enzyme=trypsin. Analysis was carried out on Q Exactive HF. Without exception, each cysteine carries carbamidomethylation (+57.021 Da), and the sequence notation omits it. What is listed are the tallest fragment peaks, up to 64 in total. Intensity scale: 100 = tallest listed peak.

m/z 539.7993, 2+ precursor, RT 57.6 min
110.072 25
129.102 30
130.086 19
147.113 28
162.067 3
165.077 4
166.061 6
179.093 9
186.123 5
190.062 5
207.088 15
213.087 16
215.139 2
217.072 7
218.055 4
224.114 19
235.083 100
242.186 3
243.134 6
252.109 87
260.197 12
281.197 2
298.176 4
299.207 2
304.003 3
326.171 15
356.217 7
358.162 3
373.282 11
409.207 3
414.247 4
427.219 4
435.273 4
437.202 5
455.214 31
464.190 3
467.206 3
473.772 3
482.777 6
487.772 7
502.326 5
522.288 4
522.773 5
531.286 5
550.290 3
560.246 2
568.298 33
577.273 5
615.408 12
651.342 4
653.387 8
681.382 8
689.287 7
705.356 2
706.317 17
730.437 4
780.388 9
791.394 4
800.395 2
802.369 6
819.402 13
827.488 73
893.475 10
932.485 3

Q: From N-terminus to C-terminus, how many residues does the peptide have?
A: Peptide length = 9 residues.

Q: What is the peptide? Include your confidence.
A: NHPDIELLK (0.99)

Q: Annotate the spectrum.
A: 110.072 [imm H], 129.102 [y_1-18], 130.086 [y_1-17], 147.113 [y_1], 213.087 [int(PD)], 215.139 [int(IE-28)], 224.114 [a_2], 235.083 [b_2-17], 242.186 [y_2-18], 243.134 [int(IE)], 252.109 [b_2], 260.197 [y_2], 326.171 [int(PDI)], 356.217 [int(IEL)], 358.162 [int(DIE)], 373.282 [y_3], 414.247 [y_7(2+)], 455.214 [int(PDIE)], 464.190 [b_4], 473.772 [y_8-18(2+)], 482.777 [y_8(2+)], 502.326 [y_4], 531.286 [p-17(2+)], 560.246 [b_5-17], 568.298 [int(PDIEL)], 577.273 [b_5], 615.408 [y_5], 681.382 [int(PDIELL)], 689.287 [b_6-17], 706.317 [b_6], 730.437 [y_6], 802.369 [b_7-17], 819.402 [b_7], 827.488 [y_7], 932.485 [b_8]

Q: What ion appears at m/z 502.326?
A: Identity of m/z 502.326: y_4 - the last 4 residues (ELLK), charge 1+.